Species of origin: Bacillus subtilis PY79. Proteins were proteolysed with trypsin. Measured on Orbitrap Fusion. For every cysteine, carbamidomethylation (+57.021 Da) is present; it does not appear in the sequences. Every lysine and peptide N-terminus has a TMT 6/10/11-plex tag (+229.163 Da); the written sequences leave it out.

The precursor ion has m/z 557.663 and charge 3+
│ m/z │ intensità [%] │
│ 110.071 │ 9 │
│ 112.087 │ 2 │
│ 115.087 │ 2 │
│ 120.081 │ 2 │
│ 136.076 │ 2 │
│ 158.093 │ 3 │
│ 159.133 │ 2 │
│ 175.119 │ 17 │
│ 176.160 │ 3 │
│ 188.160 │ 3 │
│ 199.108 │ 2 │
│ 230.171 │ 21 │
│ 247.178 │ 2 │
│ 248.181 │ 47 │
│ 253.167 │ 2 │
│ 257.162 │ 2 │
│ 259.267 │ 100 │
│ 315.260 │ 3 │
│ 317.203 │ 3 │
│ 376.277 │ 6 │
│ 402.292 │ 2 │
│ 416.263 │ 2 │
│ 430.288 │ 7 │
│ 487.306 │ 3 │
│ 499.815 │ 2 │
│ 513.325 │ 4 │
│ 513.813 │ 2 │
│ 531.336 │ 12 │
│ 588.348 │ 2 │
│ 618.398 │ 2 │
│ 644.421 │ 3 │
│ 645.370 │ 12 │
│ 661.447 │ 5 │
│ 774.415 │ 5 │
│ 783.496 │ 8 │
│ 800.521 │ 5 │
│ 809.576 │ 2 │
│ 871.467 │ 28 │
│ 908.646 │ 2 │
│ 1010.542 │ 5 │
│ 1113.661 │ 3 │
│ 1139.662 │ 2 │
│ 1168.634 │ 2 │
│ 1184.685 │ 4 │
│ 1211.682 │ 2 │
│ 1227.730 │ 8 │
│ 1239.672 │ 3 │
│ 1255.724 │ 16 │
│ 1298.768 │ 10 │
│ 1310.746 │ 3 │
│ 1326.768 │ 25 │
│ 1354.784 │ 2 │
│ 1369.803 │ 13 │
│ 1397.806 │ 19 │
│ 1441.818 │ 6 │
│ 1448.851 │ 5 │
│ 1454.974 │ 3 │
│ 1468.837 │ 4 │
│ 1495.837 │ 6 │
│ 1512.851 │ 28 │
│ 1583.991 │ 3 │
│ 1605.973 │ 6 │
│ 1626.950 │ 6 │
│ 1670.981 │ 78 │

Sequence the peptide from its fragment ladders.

The uncharged mass of the precursor at m/z 557.663 (3+) is 1669.967 Da.

y series from the C-terminal end, starting value H2O + H+ (19.018):
y1 175.119: +156.101 = R
y? 416.263: +241.144 = possibly L/I + Q (order not shown)
y? 588.348: +172.085 = possibly A + T (order not shown)
y? 645.370: +57.022 = G
y? 774.415: +129.045 = E
y? 871.467: +97.052 = P
y? 1354.784: +483.317 = a gap (residues unknown)
Last y -> MH+ (whole peptide): 316.19 = S with the terminal +229.16

b series, reading in from the N-terminus, initial value a proton (1.007):
b1 317.203: +316.196 = S with the terminal +229.16
b2 430.288: +113.085 = L/I
b3 531.336: +101.048 = T
b4 644.421: +113.085 = L/I
b5 800.521: +156.100 = R
b? 1184.685: +384.164 = a gap (residues unknown)
b? 1255.724: +71.039 = A
b? 1326.768: +71.044 = A
b? 1397.806: +71.038 = A
MH+ minus water minus the last b ion: 255.16 = possibly R + V (order not shown)

Given the precursor mass, the b ion at 1184.685 and the y ion at 588.348 break bonds that are 101.05 apart: T
Given the precursor mass, the b ion at 1397.806 and the y ion at 175.119 break bonds that are 99.06 apart: V

Calculated mass 1669.968 Da; matched peptide SLTLRPEGTAAAVR. The mass differences alone cannot distinguish L from I.

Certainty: 0.99
Peak labels:
  175.119 y(1) +R
  416.263 y(4) +AAV
  588.348 y(6) +TA
  645.370 y(7) +G
  774.415 y(8) +E
  871.467 y(9) +P
  1354.784 y(13)
  317.203 b(1) +S
  430.288 b(2) +L
  531.336 b(3) +T
  644.421 b(4) +L
  800.521 b(5) +R
  513.813 b(7)^2 +PE
  1184.685 b(9) +GT
  1255.724 b(10) +A
  1326.768 b(11) +A
  1397.806 b(12) +A
  158.093 y(1)-NH3
  257.162 y(2)-NH3
  1010.542 y(10)-NH3
  513.325 b(3)-H2O
  783.496 b(5)-NH3
  402.292 a(2)
  1227.730 a(10)
  1298.768 a(11)
  1369.803 a(12)
  1670.981 parent
  112.087 R-NH3 immonium
  230.171 cleaved tag